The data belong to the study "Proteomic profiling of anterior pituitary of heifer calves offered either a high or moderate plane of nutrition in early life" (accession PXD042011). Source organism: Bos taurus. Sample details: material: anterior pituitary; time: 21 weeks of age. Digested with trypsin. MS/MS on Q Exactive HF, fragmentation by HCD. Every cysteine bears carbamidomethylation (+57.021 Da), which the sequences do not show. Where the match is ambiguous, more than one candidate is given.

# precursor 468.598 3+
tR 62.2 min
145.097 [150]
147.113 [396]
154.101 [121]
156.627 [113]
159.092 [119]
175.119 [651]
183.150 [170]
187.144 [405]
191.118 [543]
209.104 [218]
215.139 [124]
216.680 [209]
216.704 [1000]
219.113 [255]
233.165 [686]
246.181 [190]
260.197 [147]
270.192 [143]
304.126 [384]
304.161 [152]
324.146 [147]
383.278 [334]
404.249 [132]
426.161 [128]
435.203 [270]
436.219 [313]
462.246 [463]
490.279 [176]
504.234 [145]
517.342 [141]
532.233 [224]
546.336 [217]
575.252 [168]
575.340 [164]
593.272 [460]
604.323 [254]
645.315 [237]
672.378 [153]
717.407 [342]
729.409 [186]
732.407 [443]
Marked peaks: 175.119 (y1) | 462.246 (y3) | 575.340 (y4) | 672.378 (y5) | 729.409 (y6) | 270.192 (b2) | 383.278 (b3) | 546.336 (b4) | 732.407 (b6) | 159.092 (Imm-W)
Likeliest peptide: RLIYEGPLTWR
How sure: 99%
Modified residues: none; Chemical formula: C66H102N18O16; Intensity explained: 25%; Bonds covered: 8 of 10; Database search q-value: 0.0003; Source protein: Rho guanine nucleotide exchange factor 1 (ARHGEF1, A0AAA9TE39); Location: 775-785; Organism: Bos taurus; Measured neutral mass: 1402.772 Da; Order not shown by the fragments: R1-L2, T9-W10